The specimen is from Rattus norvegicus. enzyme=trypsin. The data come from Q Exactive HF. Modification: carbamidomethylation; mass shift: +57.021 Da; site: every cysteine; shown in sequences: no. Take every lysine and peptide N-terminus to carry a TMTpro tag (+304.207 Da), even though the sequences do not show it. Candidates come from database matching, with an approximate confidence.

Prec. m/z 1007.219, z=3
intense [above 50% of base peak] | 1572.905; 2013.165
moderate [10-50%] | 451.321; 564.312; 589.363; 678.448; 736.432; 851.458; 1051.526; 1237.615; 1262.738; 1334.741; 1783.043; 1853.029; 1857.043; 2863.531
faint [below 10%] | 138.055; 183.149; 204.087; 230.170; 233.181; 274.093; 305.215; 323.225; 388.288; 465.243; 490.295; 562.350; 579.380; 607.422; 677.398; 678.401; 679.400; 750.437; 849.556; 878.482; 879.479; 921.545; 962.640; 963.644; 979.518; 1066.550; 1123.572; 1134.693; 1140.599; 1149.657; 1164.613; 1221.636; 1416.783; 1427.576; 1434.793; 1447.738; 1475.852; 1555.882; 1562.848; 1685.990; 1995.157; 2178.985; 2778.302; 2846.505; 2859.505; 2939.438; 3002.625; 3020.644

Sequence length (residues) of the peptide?
It contains 22 residues.

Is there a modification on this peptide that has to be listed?
No modification to report.

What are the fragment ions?
  451.321 y1 +K
  607.422 y2 +R
  921.545 y5 +AQD
  1149.657 y7 +VE
  1262.738 y8 +I
  1475.852 y10 +NV
  1572.905 y11 +P
  1685.990 y12 +L
  1783.043 y13 +P
  490.295 b2 +GQ
  589.363 b3 +V
  736.432 b4 +F
  851.458 b5 +D
  979.518 b6 +Q
  1066.550 b7 +S
  1123.572 b8 +G
  1237.615 b9 +N
  1555.882 y11-17
  305.215 tag ion

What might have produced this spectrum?
GQVFDQSGNPLPNVIVEAQDRK (99%)

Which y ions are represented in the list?
y1, y2, y5, y7, y8, y10, y11, y12 and y13.

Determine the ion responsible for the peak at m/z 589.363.
m/z 589.363 corresponds to b3, i.e. the first 3 residues (GQV), charge 1+.